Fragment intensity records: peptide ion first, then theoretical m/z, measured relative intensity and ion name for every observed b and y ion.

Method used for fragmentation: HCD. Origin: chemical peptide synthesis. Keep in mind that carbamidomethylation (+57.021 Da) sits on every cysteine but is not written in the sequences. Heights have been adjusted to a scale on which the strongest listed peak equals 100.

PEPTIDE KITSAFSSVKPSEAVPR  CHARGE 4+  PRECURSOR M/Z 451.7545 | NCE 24
• 136.589	2 y2 2+
• 175.119	3 y1
• 186.124	1 y3 2+
• 242.186	1 b2
• 272.172	36 y2
• 324.689	1 b6 2+
• 343.234	1 b3
• 357.205	1 y10 3+
• 368.205	5 b7 2+
• 371.240	8 y3
• 378.206	3 y7 2+
• 386.216	7 y11 3+
• 430.266	4 b4
• 435.238	11 y12 3+
• 442.277	18 y4
• 491.788	11 y9 2+
• 501.303	69 b5
• 535.304	46 y10 2+
• 571.320	2 y5
• 578.820	100 y11 2+
• 648.372	18 b6
• 652.354	8 y12 2+
• 658.352	1 y6
• 681.867	5 b13 2+
• 717.385	12 b14 2+
• 735.404	2 b7
• 755.405	23 y7
• 883.500	1 y8
• 921.504	2 b9

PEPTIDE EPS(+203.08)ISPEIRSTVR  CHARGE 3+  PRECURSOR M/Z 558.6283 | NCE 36
• 175.119	66 y1
• 227.103	8 b2
• 274.187	5 y2
• 366.230	46 y6 2+
• 375.235	4 y3
• 462.267	13 y4
• 479.277	50 y8 2+
• 522.793	100 y9 2+
• 579.336	24 y10 2+
• 618.368	3 y5
• 731.452	13 y6
• 957.548	13 y8
• 1044.580	8 y9
• 1157.664	2 y10

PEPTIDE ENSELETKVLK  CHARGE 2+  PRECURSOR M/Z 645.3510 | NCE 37
• 147.113	100 y1
• 244.093	49 b2
• 260.197	81 y2
• 331.125	26 b3
• 359.265	38 y3
• 415.771	8 y7 2+
• 460.167	8 b4
• 487.360	32 y4
• 523.808	7 y9 2+
• 588.408	66 y5
• 717.451	80 y6
• 830.535	88 y7
• 931.437	6 b8
• 959.577	26 y8
• 1030.505	15 b9
• 1046.609	39 y9

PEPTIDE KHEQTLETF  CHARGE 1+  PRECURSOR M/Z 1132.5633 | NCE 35
• 166.086	8 y1
• 266.161	100 b2
• 267.134	13 y2
• 395.204	50 b3
• 396.177	5 y3
• 509.261	3 y4
• 523.262	39 b4
• 610.308	4 y5
• 624.310	51 b5
• 737.394	82 b6
• 866.437	96 b7
• 867.409	4 y7
• 967.484	46 b8
• 1004.468	44 y8

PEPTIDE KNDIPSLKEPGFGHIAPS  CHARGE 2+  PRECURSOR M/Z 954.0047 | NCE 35
• 203.103	70 y2
• 243.145	33 b2
• 274.140	20 y3
• 358.172	100 b3
• 471.256	70 b4
• 524.283	6 y5
• 568.309	10 b5
• 655.341	10 b6
• 692.367	7 b13 2+
• 728.373	3 y7
• 760.896	43 b14 2+
• 768.425	11 b7
• 785.394	4 y8
• 817.438	15 b15 2+
• 852.957	14 b16 2+
• 882.447	41 y9
• 896.520	8 b8
• 1011.489	3 y10
• 1025.563	12 b9
• 1383.727	4 b13
• 1436.753	13 y14

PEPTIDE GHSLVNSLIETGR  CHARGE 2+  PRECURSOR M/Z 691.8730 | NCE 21
• 175.119	4 y1
• 195.088	100 b2
• 232.140	7 y2
• 282.120	33 b3
• 333.188	19 y3
• 395.204	29 b4
• 462.231	24 y4
• 494.272	50 b5
• 575.315	20 y5
• 608.315	19 b6
• 663.362	6 y12 2+
• 688.399	11 y6
• 695.347	7 b7
• 775.431	19 y7
• 808.431	11 b8
• 889.474	71 y8
• 921.515	19 b9
• 988.542	57 y9
• 1050.558	9 b10
• 1101.626	39 y10
• 1151.605	6 b11
• 1188.658	99 y11

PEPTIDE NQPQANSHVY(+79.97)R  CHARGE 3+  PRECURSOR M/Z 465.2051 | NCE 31
• 175.119	6 y1
• 243.109	17 b2
• 327.642	5 y4 2+
• 371.158	5 y5 2+
• 418.149	11 y2
• 428.179	4 y6 2+
• 463.698	22 y7 2+
• 517.217	14 y3
• 527.727	8 y8 2+
• 576.253	100 y9 2+
• 654.276	10 y4
• 741.308	10 y5
• 855.351	16 y6
• 926.388	35 y7

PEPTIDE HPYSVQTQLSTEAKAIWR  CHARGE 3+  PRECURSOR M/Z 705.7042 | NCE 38
• 175.119	55 y1
• 235.119	71 b2
• 356.674	8 b6 2+
• 361.198	20 y2
• 407.198	8 b7 2+
• 437.251	15 y7 2+
• 474.282	14 y3
• 485.214	6 b4
• 487.775	6 y8 2+
• 545.319	62 y4
• 584.283	23 b5
• 673.414	34 y5
• 712.341	34 b6
• 744.452	55 y6
• 766.415	10 y13 2+
• 813.389	13 b7
• 873.494	31 y7
• 941.448	18 b8
• 974.542	44 y8
• 1061.574	100 y9
• 1174.658	43 y10
• 1302.716	11 y11
• 1403.764	13 y12
• 1531.823	6 y13

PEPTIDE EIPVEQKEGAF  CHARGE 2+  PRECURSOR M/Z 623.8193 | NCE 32
• 166.086	17 y1
• 237.123	4 y2
• 243.134	7 b2
• 340.187	1 b3
• 423.187	1 y4
• 454.230	10 y8 2+
• 502.756	100 y9 2+
• 551.282	16 y5
• 679.341	12 y6
• 808.384	45 y7
• 824.451	1 b7
• 907.452	20 y8
• 1004.505	24 y9

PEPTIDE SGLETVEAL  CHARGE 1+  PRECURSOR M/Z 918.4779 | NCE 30
• 132.102	20 y1
• 203.139	20 y2
• 258.145	88 b3
• 332.182	17 y3
• 387.187	100 b4
• 488.235	90 b5
• 587.304	47 b6
• 716.346	25 b7